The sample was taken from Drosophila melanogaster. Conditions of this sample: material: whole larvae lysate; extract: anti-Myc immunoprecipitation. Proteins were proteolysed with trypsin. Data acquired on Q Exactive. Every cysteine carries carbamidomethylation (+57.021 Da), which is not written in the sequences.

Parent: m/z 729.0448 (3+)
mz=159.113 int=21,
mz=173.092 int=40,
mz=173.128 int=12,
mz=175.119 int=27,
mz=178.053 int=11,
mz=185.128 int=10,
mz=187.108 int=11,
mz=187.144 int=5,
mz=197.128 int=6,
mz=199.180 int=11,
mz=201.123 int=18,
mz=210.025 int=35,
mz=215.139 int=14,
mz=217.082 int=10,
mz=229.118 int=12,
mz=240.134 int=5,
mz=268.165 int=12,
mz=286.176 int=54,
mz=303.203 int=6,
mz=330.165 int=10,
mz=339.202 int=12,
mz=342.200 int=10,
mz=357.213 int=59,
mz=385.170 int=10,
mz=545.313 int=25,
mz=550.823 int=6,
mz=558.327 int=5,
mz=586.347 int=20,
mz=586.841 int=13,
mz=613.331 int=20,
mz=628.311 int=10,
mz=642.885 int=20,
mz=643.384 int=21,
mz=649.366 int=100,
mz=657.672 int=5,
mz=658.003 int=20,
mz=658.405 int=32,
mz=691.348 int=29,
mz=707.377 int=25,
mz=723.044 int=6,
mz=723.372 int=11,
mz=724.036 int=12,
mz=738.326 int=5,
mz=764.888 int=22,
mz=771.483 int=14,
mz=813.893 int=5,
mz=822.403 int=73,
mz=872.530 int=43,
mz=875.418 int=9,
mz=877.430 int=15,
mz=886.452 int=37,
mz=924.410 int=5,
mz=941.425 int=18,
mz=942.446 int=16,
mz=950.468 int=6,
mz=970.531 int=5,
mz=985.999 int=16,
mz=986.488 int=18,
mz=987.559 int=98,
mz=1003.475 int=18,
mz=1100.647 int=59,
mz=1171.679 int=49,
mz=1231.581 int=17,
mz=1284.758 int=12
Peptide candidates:
- LTAQKN[Deamidated]DLENQLRDIQER (fairly high)
Mods: deamidation on N6 | Calculated mass: 2184.1135 Da | Residues the ladder does not order: L8-E17
Peak identities:
822.403,y_13^2
286.176,b_3
886.452,y_14^2
691.348,y_17^3
175.119,y_1
707.377,y_11^2
764.888,y_12^2
985.999,y_16^2
215.139,b_2
268.165,b_3-H2O
723.372,prec-NH3^3
723.044,prec-H2O^3
197.128,b_2-H2O
657.672,y_16^3
813.893,y_13-NH3^2
187.144,a_2